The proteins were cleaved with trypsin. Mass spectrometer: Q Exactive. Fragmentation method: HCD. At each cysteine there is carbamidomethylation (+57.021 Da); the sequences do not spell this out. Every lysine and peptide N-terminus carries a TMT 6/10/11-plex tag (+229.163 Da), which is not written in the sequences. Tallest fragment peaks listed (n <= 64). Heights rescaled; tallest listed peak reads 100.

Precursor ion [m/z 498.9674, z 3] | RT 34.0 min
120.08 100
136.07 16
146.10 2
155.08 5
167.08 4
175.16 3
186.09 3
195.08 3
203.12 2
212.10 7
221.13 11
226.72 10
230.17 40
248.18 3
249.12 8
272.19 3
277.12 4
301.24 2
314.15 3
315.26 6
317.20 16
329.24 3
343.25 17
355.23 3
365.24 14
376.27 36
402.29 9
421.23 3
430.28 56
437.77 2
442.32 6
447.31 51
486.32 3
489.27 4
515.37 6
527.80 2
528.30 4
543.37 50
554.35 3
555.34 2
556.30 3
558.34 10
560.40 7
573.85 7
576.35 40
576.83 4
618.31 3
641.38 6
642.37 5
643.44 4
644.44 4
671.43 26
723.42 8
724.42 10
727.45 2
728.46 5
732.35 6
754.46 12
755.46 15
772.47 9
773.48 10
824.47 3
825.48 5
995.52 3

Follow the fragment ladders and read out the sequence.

Precursor m/z 498.9674 at 3+ works out to 1493.880 Da neutral mass.

Series: y; read from: C-terminus; start: water plus a proton (19.018):
y1 376.27: +357.25 = K(+229.16)
y2 447.31: +71.04 = A
y3 576.35: +129.04 = E
y4 723.42: +147.07 = F
y5 824.47: +101.05 = T
Gap from the last y ion to MH+: 670.42 = residues not identified by this step

b series | from N-terminus | start H+ (1.007):
b1 317.20: +316.19 = S with the terminal +229.16
b2 430.28: +113.08 = L/I
b3 543.37: +113.09 = L/I
b4 671.43: +128.06 = Q
b5 772.47: +101.04 = T

Answer: the peptide is SLLQTFEAK, with calculated mass 1493.886 Da. The ladders do not distinguish L from I.

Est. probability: 99%
Fragment assignments: 120.08 (immonium F), 221.13 (internal TF-CO), 230.17 (cleaved tag), 249.12 (internal TF), 277.12 (internal FE), 317.20 (b1), 355.23 (internal LLQ), 376.27 (y1), 402.29 (a2), 430.28 (b2), 447.31 (y2), 515.37 (a3), 543.37 (b3), 558.34 (y3-H2O), 576.35 (y3), 643.44 (a4), 671.43 (b4), 723.42 (y4), 754.46 (b5-H2O), 772.47 (b5), 824.47 (y5)